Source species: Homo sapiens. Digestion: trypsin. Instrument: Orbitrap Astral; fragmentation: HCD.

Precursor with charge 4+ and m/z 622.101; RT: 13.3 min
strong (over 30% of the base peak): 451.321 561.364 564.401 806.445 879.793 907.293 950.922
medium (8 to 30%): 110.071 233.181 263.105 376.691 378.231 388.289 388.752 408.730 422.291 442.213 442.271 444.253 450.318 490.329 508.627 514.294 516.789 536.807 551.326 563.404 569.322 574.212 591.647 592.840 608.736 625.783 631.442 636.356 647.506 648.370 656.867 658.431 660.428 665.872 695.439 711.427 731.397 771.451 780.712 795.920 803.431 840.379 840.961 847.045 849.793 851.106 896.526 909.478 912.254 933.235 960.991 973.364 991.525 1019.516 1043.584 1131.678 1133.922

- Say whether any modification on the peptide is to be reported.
  Yes - a TMTpro tag on K3, carbamidomethylation on C7 and a TMTpro tag on K17.

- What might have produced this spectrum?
  AGK[+304.2071]PVIC[+57.0215]ATQMLESMIK[+304.2071], 99%

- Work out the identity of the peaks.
  451.321,y1
564.401,y2
561.364,b3
551.326,b8^2
731.397,b11^2
658.431,b4
569.322,y7-H2O^2
592.840,b9-H2O^2
656.867,b10-H2O^2
695.439,y3
665.872,b10^2

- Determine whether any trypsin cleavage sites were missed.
  The peptide contains none.